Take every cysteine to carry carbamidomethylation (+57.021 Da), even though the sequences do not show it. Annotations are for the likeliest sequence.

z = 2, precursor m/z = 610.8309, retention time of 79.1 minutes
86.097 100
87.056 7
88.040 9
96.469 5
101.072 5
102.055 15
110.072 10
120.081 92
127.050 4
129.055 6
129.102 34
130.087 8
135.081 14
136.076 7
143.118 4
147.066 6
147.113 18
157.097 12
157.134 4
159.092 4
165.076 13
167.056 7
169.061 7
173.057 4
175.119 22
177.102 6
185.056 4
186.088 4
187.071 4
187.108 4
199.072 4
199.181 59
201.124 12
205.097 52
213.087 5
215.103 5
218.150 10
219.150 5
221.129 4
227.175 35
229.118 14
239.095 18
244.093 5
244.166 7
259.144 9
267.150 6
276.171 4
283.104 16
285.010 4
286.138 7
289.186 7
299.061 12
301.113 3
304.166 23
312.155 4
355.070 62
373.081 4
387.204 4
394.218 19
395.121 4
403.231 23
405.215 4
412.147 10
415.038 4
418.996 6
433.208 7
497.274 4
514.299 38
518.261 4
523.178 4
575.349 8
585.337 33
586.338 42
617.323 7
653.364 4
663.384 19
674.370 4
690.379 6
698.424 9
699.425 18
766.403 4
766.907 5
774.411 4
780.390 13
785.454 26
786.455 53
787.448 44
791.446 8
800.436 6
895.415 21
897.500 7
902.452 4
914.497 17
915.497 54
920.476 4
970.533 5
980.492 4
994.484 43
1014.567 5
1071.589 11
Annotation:
* 175.12 = y1
* 403.23 = y3
* 518.26 = y4
* 617.32 = y5
* 780.39 = y6
* 895.42 = y7
* 994.48 = y8
* 227.18 = b2
* 199.18 = a2
* 86.10 = immonium L/I
* 88.04 = immonium D
* 102.06 = immonium E
* 136.08 = immonium Y
Interpretation: LIVDYVDEVR 99%
Molecular formula: C55H89N13O18
Monoisotopic mass: 1219.6449 Da
Source protein: Uncharacterized protein (WBGene00304750, A0A8R1V2V3)
Location: 12-21
Organism: Pristionchus pacificus
Measured neutral mass: 1219.647 Da
Order taken from the database: E8-V9
Probable co-eluting peptide: FGVESLAPIER/2 at m/z 609.33, with b2 205.10, b3 304.17, b4 433.21, y4 514.30, y5 585.34, y6 698.42, y7 785.45, b9 914.50

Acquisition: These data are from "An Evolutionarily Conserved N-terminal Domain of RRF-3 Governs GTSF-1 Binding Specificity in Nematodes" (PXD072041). Species listed for the study: Caenorhabditis briggsae and Pristionchus pacificus. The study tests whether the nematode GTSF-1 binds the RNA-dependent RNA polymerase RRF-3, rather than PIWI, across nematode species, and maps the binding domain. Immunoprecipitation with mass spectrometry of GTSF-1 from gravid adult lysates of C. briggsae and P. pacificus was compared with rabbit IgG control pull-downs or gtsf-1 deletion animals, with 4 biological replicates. Digest: trypsin. Tandem mass spectra were obtained on Q Exactive Plus by means of HCD fragmentation.